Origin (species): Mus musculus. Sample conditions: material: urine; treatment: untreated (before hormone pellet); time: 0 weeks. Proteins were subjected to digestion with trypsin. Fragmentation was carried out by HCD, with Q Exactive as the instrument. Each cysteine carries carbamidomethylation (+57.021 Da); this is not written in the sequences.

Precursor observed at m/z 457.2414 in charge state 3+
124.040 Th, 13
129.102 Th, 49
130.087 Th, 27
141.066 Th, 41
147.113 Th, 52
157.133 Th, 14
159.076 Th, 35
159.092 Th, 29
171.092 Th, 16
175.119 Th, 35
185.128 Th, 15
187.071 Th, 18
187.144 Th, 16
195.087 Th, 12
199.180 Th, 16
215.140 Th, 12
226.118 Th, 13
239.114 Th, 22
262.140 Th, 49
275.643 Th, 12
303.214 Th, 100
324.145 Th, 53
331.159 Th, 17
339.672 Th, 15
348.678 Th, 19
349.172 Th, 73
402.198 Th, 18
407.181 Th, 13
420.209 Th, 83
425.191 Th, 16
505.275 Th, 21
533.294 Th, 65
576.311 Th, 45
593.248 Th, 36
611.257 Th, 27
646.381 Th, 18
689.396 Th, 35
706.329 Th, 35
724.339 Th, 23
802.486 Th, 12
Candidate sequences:
1) GEWHTIILASDK (99%)
PTMs: none; Molecular formula: C62H96N16O19; Calculated monoisotopic mass: 1368.7038 Da; Share of listed intensity explained: 67%; Bonds covered: 8 of 11; Observed mass: 1368.702 Da; Specificity: one end was not made by the enzyme; Residues the ladder does not order: G1-E2, W3-T5
Peak annotations:
124.040 Th, 13 <?>
129.102 Th, 49 <y1-H2O>
130.087 Th, 27 <y1-NH3>
141.066 Th, 41 <?>
147.113 Th, 52 <y1>
157.133 Th, 14 <int LA-CO>
159.076 Th, 35 <a2>
159.092 Th, 29 <Imm-W>
171.092 Th, 16 <?>
175.119 Th, 35 <?>
185.128 Th, 15 <int LA>
187.071 Th, 18 <b2>
187.144 Th, 16 <int TI-CO>
195.087 Th, 12 <?>
199.180 Th, 16 <?>
215.140 Th, 12 <int TI>
226.118 Th, 13 <?>
239.114 Th, 22 <int HT>
262.140 Th, 49 <y2>
275.643 Th, 12 <?>
303.214 Th, 100 <?>
324.145 Th, 53 <int WH>
331.159 Th, 17 <y3-H2O>
339.672 Th, 15 <?>
348.678 Th, 19 <?>
349.172 Th, 73 <y3>
402.198 Th, 18 <y4-H2O>
407.181 Th, 13 <int WHT-H2O>
420.209 Th, 83 <y4>
425.191 Th, 16 <int WHT>
505.275 Th, 21 <?>
533.294 Th, 65 <y5>
576.311 Th, 45 <?>
593.248 Th, 36 <b5-H2O>
611.257 Th, 27 <b5>
646.381 Th, 18 <y6>
689.396 Th, 35 <?>
706.329 Th, 35 <b6-H2O>
724.339 Th, 23 <b6>
802.486 Th, 12 <?>